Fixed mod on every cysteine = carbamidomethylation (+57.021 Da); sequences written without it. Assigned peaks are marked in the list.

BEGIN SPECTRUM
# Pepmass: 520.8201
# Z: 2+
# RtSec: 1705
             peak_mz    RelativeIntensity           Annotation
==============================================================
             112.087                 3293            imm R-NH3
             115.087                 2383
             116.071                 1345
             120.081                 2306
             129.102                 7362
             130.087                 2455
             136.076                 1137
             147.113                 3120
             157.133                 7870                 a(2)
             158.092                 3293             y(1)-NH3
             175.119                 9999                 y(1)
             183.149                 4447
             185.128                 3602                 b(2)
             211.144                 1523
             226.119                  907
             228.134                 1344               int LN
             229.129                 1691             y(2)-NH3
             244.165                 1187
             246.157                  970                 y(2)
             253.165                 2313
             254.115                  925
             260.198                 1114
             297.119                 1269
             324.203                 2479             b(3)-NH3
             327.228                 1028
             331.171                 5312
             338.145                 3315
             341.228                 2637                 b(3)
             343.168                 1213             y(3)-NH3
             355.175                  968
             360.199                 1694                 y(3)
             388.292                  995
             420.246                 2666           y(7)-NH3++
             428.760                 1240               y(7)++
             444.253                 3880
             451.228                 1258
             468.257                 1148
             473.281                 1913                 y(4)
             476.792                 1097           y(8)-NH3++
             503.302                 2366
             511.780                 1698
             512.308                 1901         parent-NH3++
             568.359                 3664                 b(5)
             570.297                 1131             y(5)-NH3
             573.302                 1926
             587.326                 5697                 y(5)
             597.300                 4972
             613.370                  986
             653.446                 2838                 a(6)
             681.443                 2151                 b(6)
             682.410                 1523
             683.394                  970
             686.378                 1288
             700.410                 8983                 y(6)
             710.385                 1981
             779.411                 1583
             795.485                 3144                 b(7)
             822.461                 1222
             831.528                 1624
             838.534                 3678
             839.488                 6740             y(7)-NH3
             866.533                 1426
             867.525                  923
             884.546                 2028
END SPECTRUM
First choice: ALRLNINAR
Assignment confidence: 99%
PTMs: none
Elemental formula: C44H81N17O12
Cleavages seen: 7 of 8

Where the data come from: Recorded for this sample: run type: standard. Fragmentation method: HCD. No biological sample was used; the peptides were synthesised.